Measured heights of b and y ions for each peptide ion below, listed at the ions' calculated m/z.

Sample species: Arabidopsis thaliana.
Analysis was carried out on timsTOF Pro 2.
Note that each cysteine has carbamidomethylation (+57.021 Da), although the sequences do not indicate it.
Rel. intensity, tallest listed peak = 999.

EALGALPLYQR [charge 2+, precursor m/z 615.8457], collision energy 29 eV
466.241	563	y3
676.378	999	y5
789.462	751	y6
860.499	905	y7
917.520	845	y8
1030.604	239	y9

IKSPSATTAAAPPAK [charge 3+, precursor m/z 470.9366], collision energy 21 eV
412.255	999	y4
483.293	367	y5
500.277	619	b11++
554.330	576	y6
625.367	563	y7
649.359	247	y14++
685.388	424	b7
726.414	651	y8
786.436	557	b8
857.473	461	b9
985.531	63	y11

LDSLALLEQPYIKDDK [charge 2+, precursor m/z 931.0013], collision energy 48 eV
316.150	902	b3
500.271	666	b5
505.262	770	y4
613.356	590	b6
618.346	999	y5
726.440	458	b7
855.482	444	b8
878.462	541	y7
1135.563	486	y9
1248.647	534	y10
1356.741	423	b12
1361.731	451	y11
1632.884	833	y14

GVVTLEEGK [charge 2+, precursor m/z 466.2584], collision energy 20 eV
256.166	283	b3
462.219	999	y4
575.304	320	y5
676.351	669	y6
775.420	622	y7
785.404	556	b8

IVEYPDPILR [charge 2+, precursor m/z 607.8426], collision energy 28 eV
288.203	772	y2
342.202	534	b3
498.340	435	y4
710.420	999	y6
873.483	692	y7
1002.525	564	y8

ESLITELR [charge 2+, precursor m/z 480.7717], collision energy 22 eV
288.203	46	y2
330.166	999	b3
417.246	348	y3
518.293	287	y4
544.298	681	b5
631.377	307	y5
744.461	246	y6
831.493	169	y7

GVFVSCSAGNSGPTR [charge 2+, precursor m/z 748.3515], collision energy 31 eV
304.166	621	b3
403.234	685	b4
430.241	599	y4
490.266	878	b5
517.273	614	y5
631.316	657	y6
650.297	257	b6
688.337	885	y7
737.329	928	b7
759.374	585	y8
808.366	464	b8
846.406	999	y9
979.430	699	b10
1006.437	763	y10
1093.469	635	y11
1123.484	150	b12
1192.537	820	y12

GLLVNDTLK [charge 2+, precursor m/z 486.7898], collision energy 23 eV
284.197	725	b3
383.265	336	b4
476.271	432	y4
497.308	783	b5
590.314	466	y5
689.383	999	y6
802.467	874	y7

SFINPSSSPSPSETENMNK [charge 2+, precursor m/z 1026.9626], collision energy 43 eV
348.192	607	b3
462.235	455	b4
635.282	898	y5
736.329	582	y6
820.384	531	b8
865.372	948	y7
1004.468	885	b10
1049.457	999	y9
1233.542	430	y11
1320.574	341	y12
1591.690	266	y15

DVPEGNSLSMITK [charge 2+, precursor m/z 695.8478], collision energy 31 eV
361.245	843	y3
692.401	999	y6
779.433	889	y7
893.476	706	y8
950.498	385	y9
1079.540	733	y10
1176.593	92	y11